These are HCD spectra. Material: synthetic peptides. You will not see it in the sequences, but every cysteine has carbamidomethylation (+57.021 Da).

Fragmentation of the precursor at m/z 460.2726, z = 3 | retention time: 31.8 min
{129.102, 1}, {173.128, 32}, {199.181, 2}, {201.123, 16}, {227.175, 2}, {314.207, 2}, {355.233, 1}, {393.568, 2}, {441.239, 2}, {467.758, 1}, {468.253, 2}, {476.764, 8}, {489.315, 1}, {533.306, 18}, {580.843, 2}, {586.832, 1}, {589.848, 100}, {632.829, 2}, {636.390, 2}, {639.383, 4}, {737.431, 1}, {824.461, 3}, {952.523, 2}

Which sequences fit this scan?
TVILQSTFVSRK (almost certain)

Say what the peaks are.
y(4) 489.315, y(6) 737.431, y(7) 824.461, y(8) 952.523, y(8)²⁺ 476.764, y(9)²⁺ 533.306, y(10)²⁺ 589.848, y(10)³⁺ 393.568, y(11)²⁺ 639.383, b(2) 201.123, b(3) 314.207, y(1)-H2O 129.102, y(8)-H2O²⁺ 467.758, y(8)-NH3²⁺ 468.253, y(10)-H2O²⁺ 580.843, a(2) 173.128, int IL-CO 199.181, int IL 227.175, int ILQ 355.233